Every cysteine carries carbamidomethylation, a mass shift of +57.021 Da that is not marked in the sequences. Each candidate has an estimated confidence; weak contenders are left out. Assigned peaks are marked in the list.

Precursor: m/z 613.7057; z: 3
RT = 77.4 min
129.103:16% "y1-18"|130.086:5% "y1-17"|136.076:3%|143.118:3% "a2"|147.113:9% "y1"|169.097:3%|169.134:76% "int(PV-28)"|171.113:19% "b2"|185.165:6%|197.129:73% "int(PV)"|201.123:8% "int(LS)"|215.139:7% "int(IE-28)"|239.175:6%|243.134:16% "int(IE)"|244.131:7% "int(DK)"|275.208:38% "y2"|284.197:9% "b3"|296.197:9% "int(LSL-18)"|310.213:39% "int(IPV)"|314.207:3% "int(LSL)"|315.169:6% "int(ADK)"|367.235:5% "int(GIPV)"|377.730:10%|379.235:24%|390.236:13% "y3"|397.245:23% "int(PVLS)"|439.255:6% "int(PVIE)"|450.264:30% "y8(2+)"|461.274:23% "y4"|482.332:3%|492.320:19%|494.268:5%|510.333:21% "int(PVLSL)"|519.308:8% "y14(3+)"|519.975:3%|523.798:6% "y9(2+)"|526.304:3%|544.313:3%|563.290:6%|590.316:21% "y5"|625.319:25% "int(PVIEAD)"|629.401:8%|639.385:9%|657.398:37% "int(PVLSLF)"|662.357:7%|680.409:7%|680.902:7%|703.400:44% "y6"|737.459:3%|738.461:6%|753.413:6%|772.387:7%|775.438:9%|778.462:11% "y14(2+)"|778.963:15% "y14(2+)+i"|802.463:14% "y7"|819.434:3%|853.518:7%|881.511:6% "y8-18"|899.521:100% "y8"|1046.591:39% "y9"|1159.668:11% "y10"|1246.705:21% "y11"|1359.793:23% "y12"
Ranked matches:
* LGIPVLSLFPVIEADKK, 0.99
Modifications: none; Error: +1.9 ppm; Cleavages seen: 14 of 16; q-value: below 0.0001; Precursor neutral mass: 1838.095 Da; Stretches of unproven order: L1-G2, P4-V5

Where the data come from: This one is from Photorhabdus laumondii. The digestion used trypsin. The peptides were measured on Q Exactive.